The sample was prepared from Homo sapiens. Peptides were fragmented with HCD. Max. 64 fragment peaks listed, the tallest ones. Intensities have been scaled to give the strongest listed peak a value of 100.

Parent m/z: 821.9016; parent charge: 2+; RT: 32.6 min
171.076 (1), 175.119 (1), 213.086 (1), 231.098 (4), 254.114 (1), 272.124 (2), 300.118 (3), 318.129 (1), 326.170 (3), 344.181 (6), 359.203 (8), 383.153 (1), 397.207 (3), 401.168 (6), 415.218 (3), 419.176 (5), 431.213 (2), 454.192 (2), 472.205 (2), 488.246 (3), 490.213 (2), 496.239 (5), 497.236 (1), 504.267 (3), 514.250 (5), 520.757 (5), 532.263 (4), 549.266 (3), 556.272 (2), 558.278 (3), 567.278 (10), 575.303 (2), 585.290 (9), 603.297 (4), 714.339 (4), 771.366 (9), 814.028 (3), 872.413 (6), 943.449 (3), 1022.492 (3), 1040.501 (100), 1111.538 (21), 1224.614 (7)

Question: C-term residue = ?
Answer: It is arginine (R).

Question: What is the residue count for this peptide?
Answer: It has 16 residues.

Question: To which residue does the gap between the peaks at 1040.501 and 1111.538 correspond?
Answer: The gap is 71.037, which matches alanine (A), residue mass 71.037.

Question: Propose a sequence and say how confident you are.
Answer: TSTELAPATGPEEPSR
ID confidence: very strong

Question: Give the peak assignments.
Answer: 1040.501 = y10, 1111.538 = y11, 585.290 = b6-H2O, 771.366 = y7, 359.203 = y3, 1224.614 = y12, 872.413 = y8, 401.168 = b4-H2O, 344.181 = internal TEL, 419.176 = b4, 514.250 = b5-H2O, 520.757 = y10²⁺, 603.297 = b6, 532.263 = b5, 231.098 = internal TE, 714.339 = y6, 943.449 = y9, 415.218 = internal TELA, 300.118 = internal STE-H2O, 1022.492 = y10-H2O, 504.267 = a5, 488.246 = y4, 326.170 = internal TEL-H2O, 272.124 = b3-H2O, 575.303 = a6, 556.272 = y11²⁺, 431.213 = internal STEL, 171.076 = b2-H2O, 175.119 = y1, 213.086 = internal TE-H2O, 318.129 = internal STE